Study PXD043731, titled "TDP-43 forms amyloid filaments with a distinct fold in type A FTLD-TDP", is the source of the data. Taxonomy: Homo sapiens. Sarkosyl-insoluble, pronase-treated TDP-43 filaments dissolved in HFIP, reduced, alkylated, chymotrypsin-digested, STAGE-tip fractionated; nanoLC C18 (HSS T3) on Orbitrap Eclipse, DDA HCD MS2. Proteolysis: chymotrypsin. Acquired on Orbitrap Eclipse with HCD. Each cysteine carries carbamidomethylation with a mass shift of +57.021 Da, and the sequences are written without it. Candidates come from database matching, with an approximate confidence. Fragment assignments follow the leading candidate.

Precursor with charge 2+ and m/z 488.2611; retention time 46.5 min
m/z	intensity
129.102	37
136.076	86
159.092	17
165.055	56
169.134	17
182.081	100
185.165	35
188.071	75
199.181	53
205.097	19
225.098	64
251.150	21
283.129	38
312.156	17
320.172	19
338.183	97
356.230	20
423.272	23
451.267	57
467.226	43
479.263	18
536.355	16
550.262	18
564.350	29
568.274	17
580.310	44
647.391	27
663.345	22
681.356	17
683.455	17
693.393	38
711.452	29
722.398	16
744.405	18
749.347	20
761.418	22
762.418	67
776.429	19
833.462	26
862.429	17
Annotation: [(136.076, "imm(Y)"), (182.081, "y1"), (283.129, "y2"), (320.172, "b3-H2O"), (338.183, "b3"), (423.272, "a4"), (451.267, "b4"), (536.355, "a5"), (564.350, "b5"), (693.393, "b6"), (776.429, "b7-H2O")]
Best candidate: TVHILETY
Est. probability: 0.85
Close rivals: something else [0.15]
Modifications: none
Elemental formula: C45H70N10O14
Calculated monoisotopic mass: 974.5073 Da
Intensity explained: 38%
Backbone bonds with an ion: 5 of 7
Stretches of unproven order: T1-H3